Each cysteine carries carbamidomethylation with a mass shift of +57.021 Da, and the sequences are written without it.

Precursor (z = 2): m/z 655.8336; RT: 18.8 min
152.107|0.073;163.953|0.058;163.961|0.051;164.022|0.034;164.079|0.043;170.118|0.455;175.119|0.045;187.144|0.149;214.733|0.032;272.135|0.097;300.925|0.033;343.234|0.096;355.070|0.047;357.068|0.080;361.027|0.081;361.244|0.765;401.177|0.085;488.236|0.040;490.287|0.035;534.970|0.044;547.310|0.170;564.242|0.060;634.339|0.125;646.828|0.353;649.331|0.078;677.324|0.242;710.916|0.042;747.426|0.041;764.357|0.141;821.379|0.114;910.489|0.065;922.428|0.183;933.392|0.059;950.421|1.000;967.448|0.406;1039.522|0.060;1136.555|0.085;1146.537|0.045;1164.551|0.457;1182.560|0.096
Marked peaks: y_2 +K[hydroxyisobutyryl]K at 361.244; y_3 +E at 490.287; y_4 +G at 547.310; y_5 +S at 634.339; y_6 +L at 747.426; y_7 +Y at 910.489; y_8 +E at 1039.522; b_2 +RD at 272.135; b_3 +E at 401.177; b_4 +Y at 564.242; b_5 +L at 677.324; b_6 +S at 764.357; b_7 +G at 821.379; b_8 +E at 950.421; b_9 +K[hydroxyisobutyryl] at 1164.551; y_2-18 at 343.234; y_9-18 at 1136.555; b_8-17 at 933.392; b_9-18 at 1146.537; a_5 at 649.331; a_8 at 922.428; precursor-18^2 at 646.828; internal SGEK[hydroxyisobutyryl] at 488.236
Candidates, best first:
- RDEYLSGEK[hydroxyisobutyryl]K [90%]
Modifications: hydroxyisobutyrylation on K9 | Elemental formula: C56H91N15O21 | Calculated monoisotopic mass: 1309.6514 Da | Precursor mass error: +1.0 ppm | Matched intensity: 71% | Bond coverage: 8 of 9 | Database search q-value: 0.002 | Order not fixed by the main ion series: R1-D2

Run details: Mycelia grown in YEPD, lysed in urea buffer, TCA/acetone precipitated, trypsin digested, high-pH reverse-phase fractionated, anti-lactyllysine immunoaffinity enriched; nanoLC C18 reversed-phase, Q Exactive Orbitrap data-dependent MS/MS. Sample details: organism: Botrytis cinerea; strain: B05.10; material: mycelium; genotype: wild type; medium: YEPD; extract: anti-lactyllysine enriched tryptic peptides. Protease: trypsin. The instrument was Q Exactive HF, and the fragmentation method was HCD.